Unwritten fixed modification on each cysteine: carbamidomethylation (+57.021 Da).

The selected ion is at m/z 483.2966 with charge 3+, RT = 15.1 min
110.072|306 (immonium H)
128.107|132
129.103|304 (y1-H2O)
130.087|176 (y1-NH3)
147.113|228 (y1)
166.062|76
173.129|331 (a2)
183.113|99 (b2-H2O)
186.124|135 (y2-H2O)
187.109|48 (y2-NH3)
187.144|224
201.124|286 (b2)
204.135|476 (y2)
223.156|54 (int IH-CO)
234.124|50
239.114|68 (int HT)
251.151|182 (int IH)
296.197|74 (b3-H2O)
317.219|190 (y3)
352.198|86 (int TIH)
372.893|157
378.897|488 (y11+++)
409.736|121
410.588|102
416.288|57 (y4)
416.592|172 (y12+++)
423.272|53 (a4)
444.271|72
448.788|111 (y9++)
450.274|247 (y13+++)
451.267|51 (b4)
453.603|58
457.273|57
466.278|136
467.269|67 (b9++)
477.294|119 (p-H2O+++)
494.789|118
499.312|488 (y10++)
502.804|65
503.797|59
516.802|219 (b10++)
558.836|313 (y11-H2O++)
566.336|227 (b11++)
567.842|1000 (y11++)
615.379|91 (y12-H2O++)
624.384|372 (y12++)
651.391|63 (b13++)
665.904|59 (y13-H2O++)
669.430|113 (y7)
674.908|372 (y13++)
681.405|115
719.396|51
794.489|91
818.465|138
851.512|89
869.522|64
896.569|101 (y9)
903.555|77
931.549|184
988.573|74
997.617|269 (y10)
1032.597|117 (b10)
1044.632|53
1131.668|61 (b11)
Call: VTIHTARPGVVIGK, 99%
Modified residues: none
Formula: C65H114N20O17
Calculated mass: 1446.8671 Da
Precursor error: +0.6 ppm
Backbone bonds with an ion: 11 of 13
Protein match: Small ribosomal subunit protein uS3 (rpsC, Q9KNZ0)
Position in protein: 66-79
Species: Vibrio cholerae
Neutral mass: 1446.868 Da

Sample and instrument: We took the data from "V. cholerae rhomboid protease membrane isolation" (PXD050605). In terms of species, the sample is from Vibrio cholerae O1 biovar El Tor str. N16961. Experimental condition: strain: N16961; material: membrane fraction; fraction: gel band 10. Digest: trypsin. The instrument in this experiment was Orbitrap Fusion Lumos.